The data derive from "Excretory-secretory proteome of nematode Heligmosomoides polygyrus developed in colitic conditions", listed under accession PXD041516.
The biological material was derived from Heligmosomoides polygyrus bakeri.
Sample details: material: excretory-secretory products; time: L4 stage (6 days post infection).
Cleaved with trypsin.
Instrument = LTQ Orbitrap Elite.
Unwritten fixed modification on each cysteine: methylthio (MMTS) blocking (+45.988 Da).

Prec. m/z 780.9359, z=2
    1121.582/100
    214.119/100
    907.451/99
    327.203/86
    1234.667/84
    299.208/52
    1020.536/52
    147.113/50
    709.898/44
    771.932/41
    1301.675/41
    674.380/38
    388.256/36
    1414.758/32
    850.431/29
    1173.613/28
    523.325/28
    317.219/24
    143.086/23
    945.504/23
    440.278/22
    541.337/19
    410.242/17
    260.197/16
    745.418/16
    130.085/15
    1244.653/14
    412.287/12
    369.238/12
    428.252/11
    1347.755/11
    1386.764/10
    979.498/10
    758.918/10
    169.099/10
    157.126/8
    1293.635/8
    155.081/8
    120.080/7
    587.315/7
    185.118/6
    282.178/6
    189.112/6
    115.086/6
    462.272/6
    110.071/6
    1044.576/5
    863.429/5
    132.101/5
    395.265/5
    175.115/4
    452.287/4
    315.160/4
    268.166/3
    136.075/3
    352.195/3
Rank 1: AAAILTLGPDVEAGLK plus a sodium ion in place of a proton (+21.982 Da), site not determined
Probability: 90%
Species: Heligmosomoides polygyrus
Identified fragments: 1121.582 (y11) | 214.119 (b3) | 907.451 (y9) | 327.203 (b4) | 1234.667 (y12) | 299.208 (y3-H2O) | 1020.536 (y10) | 147.113 (y1) | 709.898 (y14++) | 771.932 (parent-H2O++) | 1301.675 (b14) | 674.380 (y13++) | 388.256 (y4) | 1414.758 (b15) | 850.431 (y8) | 1173.613 (b12) | 523.325 (b6-H2O) | 317.219 (y3) | 945.504 (b10) | 541.337 (b6) | 260.197 (y2) | 745.418 (y15++) | 130.085 (y1-NH3) | 1244.653 (b13) | 1347.755 (y13) | 1386.764 (a15) | 155.081 (int. GP) | 115.086 (a2) | 1044.576 (b11) | 268.166 (int. LGP)